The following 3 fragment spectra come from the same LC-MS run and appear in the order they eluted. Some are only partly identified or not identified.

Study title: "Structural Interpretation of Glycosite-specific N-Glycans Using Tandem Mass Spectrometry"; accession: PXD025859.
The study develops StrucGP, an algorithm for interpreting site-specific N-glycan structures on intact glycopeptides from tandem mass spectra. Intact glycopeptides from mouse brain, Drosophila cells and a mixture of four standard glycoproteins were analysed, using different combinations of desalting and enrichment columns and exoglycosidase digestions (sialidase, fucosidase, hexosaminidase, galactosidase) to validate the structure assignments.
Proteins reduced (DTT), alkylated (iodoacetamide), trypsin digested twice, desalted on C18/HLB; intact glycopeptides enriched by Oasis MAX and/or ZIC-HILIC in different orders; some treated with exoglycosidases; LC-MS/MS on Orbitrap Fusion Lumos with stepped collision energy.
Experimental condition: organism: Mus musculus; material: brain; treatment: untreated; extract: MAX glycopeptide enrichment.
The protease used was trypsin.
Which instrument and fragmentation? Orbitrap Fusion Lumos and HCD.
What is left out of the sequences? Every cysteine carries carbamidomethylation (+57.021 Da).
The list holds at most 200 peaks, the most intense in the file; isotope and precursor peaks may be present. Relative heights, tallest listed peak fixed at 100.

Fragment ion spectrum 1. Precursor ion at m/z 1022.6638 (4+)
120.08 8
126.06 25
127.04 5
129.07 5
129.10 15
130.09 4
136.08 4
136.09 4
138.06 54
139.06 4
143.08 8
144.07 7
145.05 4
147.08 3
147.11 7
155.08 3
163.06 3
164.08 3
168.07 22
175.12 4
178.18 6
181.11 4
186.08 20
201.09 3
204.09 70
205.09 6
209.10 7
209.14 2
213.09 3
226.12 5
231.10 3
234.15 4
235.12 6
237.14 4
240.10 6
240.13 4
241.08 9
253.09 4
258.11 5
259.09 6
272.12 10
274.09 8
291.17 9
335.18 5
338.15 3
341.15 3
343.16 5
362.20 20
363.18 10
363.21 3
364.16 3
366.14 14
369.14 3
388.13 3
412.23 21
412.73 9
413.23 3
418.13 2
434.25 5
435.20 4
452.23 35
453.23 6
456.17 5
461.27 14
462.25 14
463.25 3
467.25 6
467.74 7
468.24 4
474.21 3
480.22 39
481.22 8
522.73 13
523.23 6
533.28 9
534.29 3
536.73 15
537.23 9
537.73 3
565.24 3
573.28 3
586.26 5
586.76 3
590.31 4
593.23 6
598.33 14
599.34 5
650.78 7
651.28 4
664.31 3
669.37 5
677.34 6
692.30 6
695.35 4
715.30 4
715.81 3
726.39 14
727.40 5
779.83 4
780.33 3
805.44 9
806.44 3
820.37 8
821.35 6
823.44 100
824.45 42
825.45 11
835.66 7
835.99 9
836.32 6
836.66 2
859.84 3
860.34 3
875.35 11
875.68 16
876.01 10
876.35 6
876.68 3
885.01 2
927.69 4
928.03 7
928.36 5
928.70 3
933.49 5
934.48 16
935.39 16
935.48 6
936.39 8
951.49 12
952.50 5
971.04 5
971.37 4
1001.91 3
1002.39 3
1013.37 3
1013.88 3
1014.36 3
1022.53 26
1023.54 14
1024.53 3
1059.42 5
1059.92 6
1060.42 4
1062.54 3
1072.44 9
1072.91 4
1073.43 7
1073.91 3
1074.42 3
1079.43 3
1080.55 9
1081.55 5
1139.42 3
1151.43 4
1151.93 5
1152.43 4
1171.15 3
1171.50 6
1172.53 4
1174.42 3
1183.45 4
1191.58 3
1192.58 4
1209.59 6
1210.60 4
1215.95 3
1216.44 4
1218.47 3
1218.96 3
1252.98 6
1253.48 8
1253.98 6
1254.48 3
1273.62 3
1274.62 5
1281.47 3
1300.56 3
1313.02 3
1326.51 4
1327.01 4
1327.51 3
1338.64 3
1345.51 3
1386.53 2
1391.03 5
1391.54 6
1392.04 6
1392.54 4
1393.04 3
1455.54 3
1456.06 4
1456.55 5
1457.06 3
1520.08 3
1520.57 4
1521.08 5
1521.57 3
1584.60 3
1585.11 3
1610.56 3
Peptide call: AAEAHPQDDHVEEECFHDCS(ph)ASFEEEQPGAHVAGSK
How sure: toss-up, 50%
Could also be: AAEAHPQDDHVEEECFHDCSAS(ph)FEEEQPGAHVAGSK (toss-up, 50%)
Fragment assignments for the leading candidate: 823.44 y9, 824.45 y9 M+1, 480.22 b5, 452.23 a5, 412.23 y9(2+), 362.20 y4, 935.39 b9, 934.48 y10-NH3, 536.73 b10(2+), 129.10 y1-H2O, 598.33 y6, 462.25 int. PGAHV, 461.27 y5, 726.39 y8, 825.45 y9 M+2, 363.18 int. HPQ, 272.12 b3, 241.08 int. EE-H2O, 805.44 y9-H2O, 291.17 y3, 1072.44 b10, 412.73 y9(2+) M+1, 533.28 int. PGAHVA, 537.23 b10(2+) M+1, 1080.55 y11, 143.08 b2, 120.08 immonium F, 820.37 b8, 936.39 b9 M+1, 481.22 b5 M+1, 1253.48 b22-H3PO4(2+) M+1, 467.74 y10-NH3(2+), 147.11 y1, 209.10 int. AH, 650.78 b12(2+), 593.23 int. PQDDH, 259.09 int. EE, 1209.59 y12, 453.23 a5 M+1, 1252.98 b22-H3PO4(2+), 935.48 y10-NH3 M+1, 235.12 int. HP, 692.30 int. PQDDHV, 467.25 y10-H2O(2+), 1391.54 b24-H3PO4(2+) M+1, 1392.04 b24-H3PO4(2+) M+2, 1059.92 b18(2+) M+1, 240.10 int. EQ-H2O, 1253.98 b22-H3PO4(2+) M+2, 1059.42 b18(2+), 226.12 int. PQ, 343.16 b4, 669.37 y7, 727.40 y8 M+1, 456.17 int. PQDD, 258.11 int. EQ, 599.34 y6 M+1, 933.49 y10-H2O, 1391.03 b24-H3PO4(2+), 586.26 b11(2+), 1081.55 y11 M+1, 129.07 int. GA, 237.14 int. HV, 181.11 int. AH-CO, 468.24 y10-NH3(2+) M+1, 715.30 b13(2+), 253.09 int. DH, 1327.01 b23-H3PO4(2+) M+1, 435.20 int. EAHP, 779.83 b14(2+), 1210.60 y12 M+1, 651.28 b12(2+) M+1, 1392.54 b24-H3PO4(2+) M+3, 1060.42 b18(2+) M+2, 130.09 y1-NH3, 234.15 y2, 1326.51 b23-H3PO4(2+), 537.73 b10(2+) M+2, 1300.56 b12, 463.25 int. PGAHV M+1, 201.09 int. AE, 534.29 int. PGAHVA M+1, 363.21 y4 M+1, 1062.54 y11-H2O, 715.81 b13(2+) M+1, 806.44 y9-H2O M+1, 231.10 int. EE-CO, 1520.08 b26-H3PO4(2+), 1191.58 y12-H2O, 155.08 int. PG, 1254.48 b22-H3PO4(2+) M+3, 586.76 b11(2+) M+1, 1327.51 b23-H3PO4(2+) M+2, 859.84 b15(2+), 341.15 int. PQD, 388.13 int. EEE, 1001.91 b17(2+), 338.15 int. EAH, 413.23 y9(2+) M+2, 860.34 b15(2+) M+1, 780.33 b14(2+) M+1, 209.14 int. HV-CO

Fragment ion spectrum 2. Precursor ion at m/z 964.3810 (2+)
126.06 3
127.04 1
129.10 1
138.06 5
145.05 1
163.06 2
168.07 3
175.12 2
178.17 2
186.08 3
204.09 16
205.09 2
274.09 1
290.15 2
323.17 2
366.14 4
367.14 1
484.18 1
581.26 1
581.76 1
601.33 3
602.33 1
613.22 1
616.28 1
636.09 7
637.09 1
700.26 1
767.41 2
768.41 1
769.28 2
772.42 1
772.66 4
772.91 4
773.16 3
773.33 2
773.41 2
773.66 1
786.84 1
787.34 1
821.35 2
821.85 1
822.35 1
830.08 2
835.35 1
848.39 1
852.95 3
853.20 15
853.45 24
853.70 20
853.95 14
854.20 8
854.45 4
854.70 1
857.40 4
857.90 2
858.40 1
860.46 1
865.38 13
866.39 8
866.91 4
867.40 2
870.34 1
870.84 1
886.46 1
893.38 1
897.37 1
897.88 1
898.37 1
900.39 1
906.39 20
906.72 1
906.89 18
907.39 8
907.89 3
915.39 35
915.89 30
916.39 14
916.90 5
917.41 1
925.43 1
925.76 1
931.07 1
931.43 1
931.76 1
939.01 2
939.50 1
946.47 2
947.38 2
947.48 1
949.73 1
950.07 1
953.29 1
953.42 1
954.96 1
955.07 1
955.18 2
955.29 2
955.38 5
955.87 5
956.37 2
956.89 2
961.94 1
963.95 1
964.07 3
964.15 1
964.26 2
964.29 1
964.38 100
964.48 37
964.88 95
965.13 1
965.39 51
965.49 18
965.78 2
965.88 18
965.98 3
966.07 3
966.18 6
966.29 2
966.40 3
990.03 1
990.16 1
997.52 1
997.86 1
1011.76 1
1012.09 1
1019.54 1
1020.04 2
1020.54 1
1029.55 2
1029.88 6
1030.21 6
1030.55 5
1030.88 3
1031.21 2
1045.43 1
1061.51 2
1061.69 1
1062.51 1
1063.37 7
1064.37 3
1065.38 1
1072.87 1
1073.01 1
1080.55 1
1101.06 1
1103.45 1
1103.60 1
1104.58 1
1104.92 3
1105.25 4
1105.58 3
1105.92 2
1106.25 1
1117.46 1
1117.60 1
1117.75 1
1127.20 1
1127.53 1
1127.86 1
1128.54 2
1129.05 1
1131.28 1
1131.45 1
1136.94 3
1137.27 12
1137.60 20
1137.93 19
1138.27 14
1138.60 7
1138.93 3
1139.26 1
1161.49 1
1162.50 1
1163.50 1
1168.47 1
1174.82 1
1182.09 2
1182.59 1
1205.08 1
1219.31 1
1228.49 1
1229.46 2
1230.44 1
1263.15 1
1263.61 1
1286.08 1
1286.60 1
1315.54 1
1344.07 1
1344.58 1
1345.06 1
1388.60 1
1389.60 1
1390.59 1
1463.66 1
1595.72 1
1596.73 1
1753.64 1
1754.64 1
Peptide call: TSS(ph)KES(ph)SPVPS(ph)PTLDR
How sure: long shot, 30%
Could also be: TSS(ph)KESS(ph)PVPS(ph)PTLDR (long shot, 5%); T(ph)SSKES(ph)SPVPS(ph)PTLDR (long shot, 5%)
Fragment assignments for the leading candidate: 964.38 precursor(2+), 964.88 precursor(2+) M+1, 965.39 precursor(2+) M+2, 915.39 precursor-H3PO4(2+), 915.89 precursor-H3PO4(2+) M+1, 916.39 precursor-H3PO4(2+) M+2, 865.38 y7, 866.39 y7 M+1, 1063.37 b9, 916.90 precursor-H3PO4(2+) M+3, 955.38 precursor-H2O(2+), 601.33 y5, 1064.37 b9 M+1, 1061.51 y9, 821.35 y14-H3PO4(2+), 867.40 y7 M+2, 175.12 y1, 767.41 y7-H3PO4, 769.28 b7-H3PO4, 1229.46 b11-H3PO4, 290.15 y2, 821.85 y14-H3PO4(2+) M+1, 870.34 y14(2+), 870.84 y14(2+) M+1, 613.22 b5, 787.34 y13(2+) M+1, 786.84 y13(2+), 1753.64 b15, 1315.54 y11, 1065.38 b9 M+2, 768.41 y7-H3PO4 M+1, 1754.64 b15 M+1, 602.33 y5 M+1, 484.18 b4, 822.35 y14-H3PO4(2+) M+2

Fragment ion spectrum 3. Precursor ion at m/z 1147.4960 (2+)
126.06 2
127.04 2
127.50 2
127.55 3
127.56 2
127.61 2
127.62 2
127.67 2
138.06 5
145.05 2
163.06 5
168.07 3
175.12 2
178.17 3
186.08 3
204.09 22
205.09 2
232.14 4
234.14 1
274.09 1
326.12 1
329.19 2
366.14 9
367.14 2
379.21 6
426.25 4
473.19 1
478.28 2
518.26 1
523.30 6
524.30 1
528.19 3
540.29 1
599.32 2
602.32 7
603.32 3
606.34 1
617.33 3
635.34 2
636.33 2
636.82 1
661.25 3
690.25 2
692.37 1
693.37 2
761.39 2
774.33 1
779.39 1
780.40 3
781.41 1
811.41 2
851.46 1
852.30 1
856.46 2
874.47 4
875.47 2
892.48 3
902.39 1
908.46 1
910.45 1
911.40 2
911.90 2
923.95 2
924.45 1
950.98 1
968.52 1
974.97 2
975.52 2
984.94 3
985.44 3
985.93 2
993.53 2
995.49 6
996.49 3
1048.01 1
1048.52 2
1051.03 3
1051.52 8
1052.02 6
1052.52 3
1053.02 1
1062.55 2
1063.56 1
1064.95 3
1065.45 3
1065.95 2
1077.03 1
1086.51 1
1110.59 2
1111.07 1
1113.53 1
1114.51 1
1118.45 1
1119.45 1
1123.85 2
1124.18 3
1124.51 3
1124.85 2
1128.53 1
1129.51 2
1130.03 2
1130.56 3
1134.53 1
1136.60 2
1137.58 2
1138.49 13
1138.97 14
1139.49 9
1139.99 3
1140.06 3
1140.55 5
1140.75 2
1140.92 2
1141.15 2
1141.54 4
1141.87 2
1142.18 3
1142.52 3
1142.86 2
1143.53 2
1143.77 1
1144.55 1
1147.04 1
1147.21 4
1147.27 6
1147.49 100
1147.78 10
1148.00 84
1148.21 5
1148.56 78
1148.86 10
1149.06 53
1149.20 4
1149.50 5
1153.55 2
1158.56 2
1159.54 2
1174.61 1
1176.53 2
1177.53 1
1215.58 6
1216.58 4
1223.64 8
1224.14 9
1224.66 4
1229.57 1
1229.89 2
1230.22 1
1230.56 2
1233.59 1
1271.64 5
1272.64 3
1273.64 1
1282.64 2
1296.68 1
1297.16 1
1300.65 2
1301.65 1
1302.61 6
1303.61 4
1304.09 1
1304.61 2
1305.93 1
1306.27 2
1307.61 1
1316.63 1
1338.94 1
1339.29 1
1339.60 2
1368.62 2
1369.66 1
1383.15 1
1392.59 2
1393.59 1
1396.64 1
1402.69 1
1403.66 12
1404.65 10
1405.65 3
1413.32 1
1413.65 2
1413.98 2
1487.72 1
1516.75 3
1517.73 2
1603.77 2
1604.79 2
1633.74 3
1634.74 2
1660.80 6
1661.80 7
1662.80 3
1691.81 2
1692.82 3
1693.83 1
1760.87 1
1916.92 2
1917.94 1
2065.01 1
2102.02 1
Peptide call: EGSSHNWQHITDQIGMFCF
How sure: likely, 70%
Fragment assignments: 1147.49 precursor(2+), 1148.00 precursor(2+) M+1, 1138.49 precursor-H2O(2+), 1065.45 b18(2+) M+1, 984.94 b17(2+), 985.44 b17(2+) M+1, 1064.95 b18(2+), 1633.74 b14, 661.25 y5, 1634.74 b14 M+1, 1176.53 b10, 1392.59 b12, 1065.95 b18(2+) M+2, 911.90 b16(2+) M+1, 911.40 b16(2+), 985.93 b17(2+) M+2, 1368.62 y11, 473.19 y3, 326.12 y2, 902.39 y7, 1119.45 y9 M+1, 1393.59 b12 M+1, 1177.53 b10 M+1, 1118.45 y9, 774.33 y6